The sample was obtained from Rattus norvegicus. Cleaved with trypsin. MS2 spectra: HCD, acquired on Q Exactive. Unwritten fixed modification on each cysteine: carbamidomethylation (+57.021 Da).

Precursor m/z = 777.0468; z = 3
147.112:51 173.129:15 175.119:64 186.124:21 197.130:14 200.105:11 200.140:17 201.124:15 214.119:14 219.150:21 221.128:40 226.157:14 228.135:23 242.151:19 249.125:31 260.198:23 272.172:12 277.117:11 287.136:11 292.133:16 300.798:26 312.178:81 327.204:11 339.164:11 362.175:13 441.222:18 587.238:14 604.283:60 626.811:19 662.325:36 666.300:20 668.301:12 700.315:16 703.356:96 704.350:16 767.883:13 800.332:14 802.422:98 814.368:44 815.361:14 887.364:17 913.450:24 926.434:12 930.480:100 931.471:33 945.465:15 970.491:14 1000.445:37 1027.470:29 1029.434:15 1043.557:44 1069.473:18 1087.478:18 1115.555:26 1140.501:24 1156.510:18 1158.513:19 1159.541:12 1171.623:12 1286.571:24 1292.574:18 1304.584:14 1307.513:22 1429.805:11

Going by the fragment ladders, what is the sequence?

For precursor m/z 777.0468 and charge 3+: neutral mass 2328.119 Da.

y ions, from the C-terminus, starting at water plus a proton (19.018):
y1 175.119: +156.101 = R
y2 312.178: +137.059 = H
y3 441.222: +129.044 = E
y4 604.283: +163.061 = Y
y5 703.356: +99.073 = V
y6 802.422: +99.066 = V
y7 930.480: +128.058 = Q
y8 1043.557: +113.077 = L/I
y9 1171.623: +128.066 = Q
Last y ion to whole peptide (MH+): 1157.50 = residues left unassigned

The b series is read from the N-terminus and starts from a proton (1.007):
b2 292.133: +291.126 = a gap consistent with Q + Y
b? 800.332: +508.199 = residues left unassigned
b? 887.364: +87.032 = S
b? 1000.445: +113.081 = L/I
b? 1087.478: +87.033 = S
b? 1158.513: +71.035 = A
b? 1286.571: +128.058 = Q

The steps fix [291.126 Da][508.199 Da]SLSAQLQVVYEHR, where a mass stands for residues that they leave open. Leu and Ile weigh the same, so both are written L.

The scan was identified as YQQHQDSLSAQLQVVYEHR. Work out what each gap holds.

YQ weighs 291.122, for the gap of 291.126.
QHQD weighs 508.203, for the gap of 508.199.
Total: 2328.125 Da calculated, 2328.119 Da from the precursor.

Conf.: 0.99
Interpreted peaks:
y(7) 930.480
y(6) 802.422
y(5) 703.356
y(2) 312.178
y(1) 175.119
y(4) 604.283
y(8) 1043.557
b(8) 1000.445
b(11) 1286.571
b(10)-H2O 1140.501
y(7)-NH3 913.450
int. QV 228.135
int. QL 242.151
b(10) 1158.513
b(9) 1087.478
b(9)-H2O 1069.473
y(3) 441.222
int. QV-CO 200.140
b(7) 887.364
b(2) 292.133
int. SL 201.124
int. SL-CO 173.129
b(6) 800.332
y(9) 1171.623
int. AQ 200.105
int. SAQ 287.136
int. QVV 327.204